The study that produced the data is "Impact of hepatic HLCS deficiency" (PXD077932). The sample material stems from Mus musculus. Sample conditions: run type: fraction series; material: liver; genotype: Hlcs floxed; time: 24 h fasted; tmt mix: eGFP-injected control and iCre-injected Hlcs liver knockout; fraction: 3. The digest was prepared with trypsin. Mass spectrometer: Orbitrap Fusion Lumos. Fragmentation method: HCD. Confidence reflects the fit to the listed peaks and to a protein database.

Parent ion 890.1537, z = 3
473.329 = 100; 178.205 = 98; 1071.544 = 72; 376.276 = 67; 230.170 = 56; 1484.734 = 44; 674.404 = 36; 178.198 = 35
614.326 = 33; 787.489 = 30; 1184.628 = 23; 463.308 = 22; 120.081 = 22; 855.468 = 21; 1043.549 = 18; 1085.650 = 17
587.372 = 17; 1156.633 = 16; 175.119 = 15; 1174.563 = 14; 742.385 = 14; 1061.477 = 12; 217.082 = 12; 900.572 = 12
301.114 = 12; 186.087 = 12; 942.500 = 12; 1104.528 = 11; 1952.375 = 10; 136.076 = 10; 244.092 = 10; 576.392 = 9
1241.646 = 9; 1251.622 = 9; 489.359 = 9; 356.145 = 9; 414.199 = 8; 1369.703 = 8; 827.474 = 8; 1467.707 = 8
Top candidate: RQTLDQLSEIGQDVGQLLSNPK(+229.16) - secure
Mods: a TMT 6/10/11-plex tag on K22 | Theoretical neutral mass: 2667.4394 Da | Precursor mass error: -0.1 ppm | Explained intensity: 70% | Backbone bonds with an ion: 16 of 21 | Neutral mass: 2667.439 Da | Residues the ladder does not order: R1-D5, G15-Q16
Labelled peaks: 186.087 (int(GQ)); 217.082 (int(SE)); 230.170 (tag ion); 244.092 (int(DQ)); 301.114 (int(GQD)); 376.276 (y1); 414.199 (int(IGQD)); 473.329 (y2); 587.372 (y3); 614.326 (b5); 674.404 (y4); 742.385 (b6); 787.489 (y5); 827.474 (a7); 855.468 (b7); 900.572 (y6); 942.500 (b8); 1043.549 (a9); 1071.544 (b9); 1085.650 (y8); 1156.633 (a10); 1184.628 (b10); 1241.646 (b11); 1369.703 (b12); 1467.707 (b13-NH3); 1484.734 (b13)